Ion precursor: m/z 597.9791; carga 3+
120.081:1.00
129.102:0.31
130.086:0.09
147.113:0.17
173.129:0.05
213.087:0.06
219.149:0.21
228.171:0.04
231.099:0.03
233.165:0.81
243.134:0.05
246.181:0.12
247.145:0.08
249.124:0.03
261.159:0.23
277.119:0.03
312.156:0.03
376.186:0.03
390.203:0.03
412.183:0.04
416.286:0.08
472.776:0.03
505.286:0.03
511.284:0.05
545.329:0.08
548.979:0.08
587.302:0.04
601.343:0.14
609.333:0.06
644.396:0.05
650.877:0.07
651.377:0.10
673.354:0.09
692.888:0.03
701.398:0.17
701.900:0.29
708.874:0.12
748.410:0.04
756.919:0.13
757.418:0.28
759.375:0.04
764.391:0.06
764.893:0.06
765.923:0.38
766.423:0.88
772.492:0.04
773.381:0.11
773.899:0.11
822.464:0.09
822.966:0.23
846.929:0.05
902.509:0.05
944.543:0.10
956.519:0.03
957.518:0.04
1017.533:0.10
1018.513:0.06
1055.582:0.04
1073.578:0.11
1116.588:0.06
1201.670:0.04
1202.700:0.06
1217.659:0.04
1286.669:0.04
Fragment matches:
m/z 147.11: y1
m/z 902.51: y8
m/z 1017.53: y9
m/z 1116.59: y10
m/z 1217.66: y11
m/z 609.33: y11^2
m/z 673.35: y13^2
m/z 708.87: y14^2
m/z 846.93: y16^2
m/z 247.15: b2
m/z 376.19: b3
m/z 129.10: y1-18
m/z 130.09: y1-17
m/z 764.39: y15-18^2
m/z 764.89: y15-17^2
m/z 219.15: a2
m/z 120.08: imm. F
Proposed peptide: VFEAGATVDENTLRAAK
Estimated probability: 99%
Formula: C77H126N22O27
Calculated monoisotopic mass: 1790.9163 Da
Mass error: -0.4 ppm
Share of listed intensity explained: 31%
Cleavages seen: 9 of 16
Protein: Large ribosomal subunit protein uL15 (rplO, B2UQM8)
Position in protein: 87-103
Taxon: Akkermansia muciniphila
Precursor neutral mass: 1790.915 Da
Likely also present: FLETVKEGDKVEGIVK, charge 3, m/z 597.67; its peaks: y2 246.18, b2 261.16, b3 390.20, y4 416.29, y5 545.33, y6 644.40, y7 772.49, y9 944.54, y10 1073.58, y11 1201.67

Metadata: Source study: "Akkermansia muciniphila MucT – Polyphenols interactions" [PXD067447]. Sample species: Akkermansia muciniphila ATCC BAA-835. Experimental condition: strain: MucT (ATCC BAA-835); material: cells; medium: basal medium; treatment: vehicle control; time: 21 h. Digestion: trypsin. Measured on Orbitrap Exploris 480 (HCD).